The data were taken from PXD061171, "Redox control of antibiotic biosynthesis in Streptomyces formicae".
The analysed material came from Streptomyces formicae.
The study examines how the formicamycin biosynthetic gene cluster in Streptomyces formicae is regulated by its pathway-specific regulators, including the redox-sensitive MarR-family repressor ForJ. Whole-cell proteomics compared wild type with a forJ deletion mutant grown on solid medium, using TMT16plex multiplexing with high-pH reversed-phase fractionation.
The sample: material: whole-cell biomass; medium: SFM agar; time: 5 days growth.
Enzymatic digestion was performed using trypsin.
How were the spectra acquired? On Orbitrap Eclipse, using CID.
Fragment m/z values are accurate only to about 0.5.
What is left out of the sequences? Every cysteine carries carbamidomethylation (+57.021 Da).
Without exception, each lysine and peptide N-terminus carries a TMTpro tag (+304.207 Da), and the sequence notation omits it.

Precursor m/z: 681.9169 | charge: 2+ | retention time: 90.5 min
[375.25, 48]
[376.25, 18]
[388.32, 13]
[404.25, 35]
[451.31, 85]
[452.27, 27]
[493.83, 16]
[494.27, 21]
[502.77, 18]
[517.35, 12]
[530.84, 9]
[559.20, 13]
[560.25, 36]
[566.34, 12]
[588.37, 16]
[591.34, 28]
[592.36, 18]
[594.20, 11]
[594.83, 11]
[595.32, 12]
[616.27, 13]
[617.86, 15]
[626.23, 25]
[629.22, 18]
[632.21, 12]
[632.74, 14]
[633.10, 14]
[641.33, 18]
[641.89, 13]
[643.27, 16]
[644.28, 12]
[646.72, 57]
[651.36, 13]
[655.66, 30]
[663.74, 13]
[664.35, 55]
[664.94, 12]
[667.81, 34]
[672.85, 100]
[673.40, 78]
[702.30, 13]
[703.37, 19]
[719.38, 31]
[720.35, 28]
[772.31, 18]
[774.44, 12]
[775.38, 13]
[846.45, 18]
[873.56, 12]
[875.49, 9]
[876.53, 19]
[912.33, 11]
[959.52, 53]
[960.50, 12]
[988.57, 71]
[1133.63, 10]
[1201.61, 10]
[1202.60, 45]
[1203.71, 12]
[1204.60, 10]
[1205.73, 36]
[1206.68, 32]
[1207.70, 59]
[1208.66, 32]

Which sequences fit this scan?
VLASVVDSIR
ID confidence: 99%

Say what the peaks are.
y3 375.25; y7 775.38; y7^2+ 388.32; y8 846.45; y9 959.52; b1 404.25; b2 517.35; b3 588.37; b5 774.44; b6 873.56; b7 988.57; a3 560.25; p-H2O^2+ 672.85; y9 iso1 960.50

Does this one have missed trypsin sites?
No site was missed.

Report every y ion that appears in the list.
y3, y7, y8 and y9.